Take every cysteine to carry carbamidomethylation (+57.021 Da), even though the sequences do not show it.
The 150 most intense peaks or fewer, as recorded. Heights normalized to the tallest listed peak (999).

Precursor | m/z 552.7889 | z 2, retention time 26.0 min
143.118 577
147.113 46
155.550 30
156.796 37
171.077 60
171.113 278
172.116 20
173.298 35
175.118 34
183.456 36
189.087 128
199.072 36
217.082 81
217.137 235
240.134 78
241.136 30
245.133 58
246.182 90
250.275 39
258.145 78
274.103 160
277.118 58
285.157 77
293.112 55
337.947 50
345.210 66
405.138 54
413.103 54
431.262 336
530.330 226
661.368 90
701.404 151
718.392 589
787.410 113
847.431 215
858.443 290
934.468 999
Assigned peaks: 934.468 y9+, 718.392 y7+, 143.118 a2+, 431.262 y4+, 171.113 b2+, 530.330 y5+, 847.431 y8+, 274.103 internal-SEG, 189.087 internal-SE-CO, 661.368 y6+, 246.182 y2+, 217.082 internal-SE, 258.145 b3+, 240.134 b3-H2O+, 285.157 internal-VGQ, 147.113 y1+, 199.072 internal-SE-H2O, 241.136 b3-H2O+ M+1, 172.116 b2+ M+1
Candidate peptides:
  AVSEGMVGQVK, 99%
Modifications: none
Calculated mass: 1103.5645 Da
Precursor error: -1.1 ppm
Matched intensity: 74%
Precursor neutral mass: 1103.563 Da
Order not shown by the fragments: A1-V2, G8-Q9

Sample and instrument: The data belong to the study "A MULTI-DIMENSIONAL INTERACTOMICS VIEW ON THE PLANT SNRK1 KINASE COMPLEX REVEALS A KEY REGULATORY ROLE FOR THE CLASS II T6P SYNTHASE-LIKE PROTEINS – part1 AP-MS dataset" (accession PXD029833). In terms of species, the sample is from Arabidopsis thaliana. Enzyme: trypsin.